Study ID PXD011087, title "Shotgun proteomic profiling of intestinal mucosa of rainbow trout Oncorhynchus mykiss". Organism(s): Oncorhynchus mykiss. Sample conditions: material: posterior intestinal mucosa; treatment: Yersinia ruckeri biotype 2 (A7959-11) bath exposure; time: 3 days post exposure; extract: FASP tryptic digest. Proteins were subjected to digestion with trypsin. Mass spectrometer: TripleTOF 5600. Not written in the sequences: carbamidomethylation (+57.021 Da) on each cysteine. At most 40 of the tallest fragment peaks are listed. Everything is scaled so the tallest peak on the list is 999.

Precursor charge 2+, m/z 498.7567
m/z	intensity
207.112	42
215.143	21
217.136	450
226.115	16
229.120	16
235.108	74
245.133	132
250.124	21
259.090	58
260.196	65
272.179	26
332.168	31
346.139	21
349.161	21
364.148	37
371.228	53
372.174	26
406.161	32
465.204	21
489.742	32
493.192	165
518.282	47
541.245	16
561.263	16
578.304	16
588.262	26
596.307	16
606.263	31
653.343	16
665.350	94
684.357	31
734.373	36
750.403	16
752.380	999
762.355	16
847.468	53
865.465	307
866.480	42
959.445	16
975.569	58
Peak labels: {"752.380": "y6", "217.136": "a2", "865.465": "y7", "493.192": "SFEE internal", "245.133": "b2", "665.350": "y5", "235.108": "SF internal", "260.196": "y2", "259.090": "EE internal", "371.228": "y3-H2O", "847.468": "y7-H2O", "518.282": "y4", "207.112": "SF-CO internal", "364.148": "SFE internal", "734.373": "y6-H2O", "406.161": "FEE internal", "332.168": "b3", "372.174": "EEI internal", "346.139": "SFE-H2O internal"}
Assignment: MLSFEEIK
Probability: 99%
Also possible: none
PTMs: none
Error: -0.9 ppm
Observed mass: 995.499 Da
Order not shown by the fragments: I7-K8